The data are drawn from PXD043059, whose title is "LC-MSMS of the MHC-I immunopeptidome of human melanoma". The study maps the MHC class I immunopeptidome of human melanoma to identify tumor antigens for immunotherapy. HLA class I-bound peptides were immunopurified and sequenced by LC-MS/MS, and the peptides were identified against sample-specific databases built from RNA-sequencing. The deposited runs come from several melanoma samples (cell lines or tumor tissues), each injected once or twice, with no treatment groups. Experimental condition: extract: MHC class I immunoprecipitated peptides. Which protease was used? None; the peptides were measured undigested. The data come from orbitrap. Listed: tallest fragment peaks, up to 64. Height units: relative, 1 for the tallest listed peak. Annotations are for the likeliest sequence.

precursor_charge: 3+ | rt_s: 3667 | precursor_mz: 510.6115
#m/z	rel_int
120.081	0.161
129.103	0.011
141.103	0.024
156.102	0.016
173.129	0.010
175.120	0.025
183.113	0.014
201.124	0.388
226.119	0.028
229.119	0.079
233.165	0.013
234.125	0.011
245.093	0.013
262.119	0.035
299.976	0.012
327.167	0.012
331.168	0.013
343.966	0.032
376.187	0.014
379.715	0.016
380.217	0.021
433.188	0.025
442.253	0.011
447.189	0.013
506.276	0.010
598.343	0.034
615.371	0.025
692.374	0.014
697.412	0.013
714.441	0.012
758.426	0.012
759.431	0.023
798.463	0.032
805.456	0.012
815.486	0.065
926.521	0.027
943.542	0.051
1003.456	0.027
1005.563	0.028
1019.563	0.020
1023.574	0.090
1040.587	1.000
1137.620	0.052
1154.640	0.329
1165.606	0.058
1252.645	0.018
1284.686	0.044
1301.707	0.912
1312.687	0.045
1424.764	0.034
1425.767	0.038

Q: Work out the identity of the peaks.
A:
m/z 175.12: y1
m/z 615.37: y6
m/z 714.44: y7
m/z 815.49: y8
m/z 943.54: y9
m/z 1040.59: y10
m/z 1154.64: y11
m/z 1301.71: y12
m/z 229.12: b2
m/z 376.19: b3
m/z 1284.69: b12
m/z 442.25: y4-NH3
m/z 598.34: y6-NH3
m/z 697.41: y7-NH3
m/z 798.46: y8-NH3
m/z 926.52: y9-NH3
m/z 1023.57: y10-NH3
m/z 1137.62: y11-NH3
m/z 201.12: a2
m/z 226.12: internal PQ
m/z 234.13: internal FN-CO
m/z 262.12: internal FN
m/z 327.17: internal PQT
m/z 120.08: imm(F)

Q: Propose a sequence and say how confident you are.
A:
- DIFNPQTVGVGRAR | very strong, 99%

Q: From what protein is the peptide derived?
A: Sorting nexin-12 (SNX12, Q9UMY4), residues 33 to 46.